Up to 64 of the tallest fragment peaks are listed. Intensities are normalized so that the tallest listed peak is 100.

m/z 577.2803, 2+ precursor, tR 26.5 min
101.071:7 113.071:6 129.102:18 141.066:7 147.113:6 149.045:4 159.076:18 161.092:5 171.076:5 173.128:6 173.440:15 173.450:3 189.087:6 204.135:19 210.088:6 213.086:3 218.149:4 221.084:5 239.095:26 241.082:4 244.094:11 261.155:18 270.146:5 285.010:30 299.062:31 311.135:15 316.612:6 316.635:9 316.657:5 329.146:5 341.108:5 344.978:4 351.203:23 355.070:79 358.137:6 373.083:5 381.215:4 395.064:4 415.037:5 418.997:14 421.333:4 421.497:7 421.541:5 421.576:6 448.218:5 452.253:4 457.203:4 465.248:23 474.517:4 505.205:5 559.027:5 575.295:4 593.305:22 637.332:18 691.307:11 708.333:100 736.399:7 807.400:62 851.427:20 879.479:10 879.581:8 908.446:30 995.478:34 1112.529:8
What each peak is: 147.113 = y1 +K, 204.135 = y2 +G, 351.203 = y3 +F, 465.248 = y4 +N, 593.305 = y5 +Q, 708.333 = y6 +D, 807.400 = y7 +V, 908.446 = y8 +T, 995.478 = y9 +S, 159.076 = b2 +GT, 129.102 = y1-H2O, 448.218 = y4-NH3, 691.307 = y6-NH3, 141.066 = b2-H2O, 329.146 = b4-H2O, 161.092 = int TS-CO, 171.076 = int TS-H2O, 189.087 = int TS, 244.094 = int DQ, 358.137 = int DQN, 457.203 = int VDQN, 505.205 = int DQNF, 101.071 = immonium Q
Best match: GTSTVDQNFGK (secure, 99%)
Modifications: none; Formula: C48H76N14O19; Calculated monoisotopic mass: 1152.5411 Da; Error: +4.3 ppm; Matched intensity: 50%; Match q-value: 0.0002; Protein match: TP53-binding protein 1 (TP53BP1, Q12888); Order not shown by the fragments: G1-T2

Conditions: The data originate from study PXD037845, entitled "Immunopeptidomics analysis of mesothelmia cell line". The specimen is from Homo sapiens. The samples were not digested with a protease. Recorded on Orbitrap Fusion.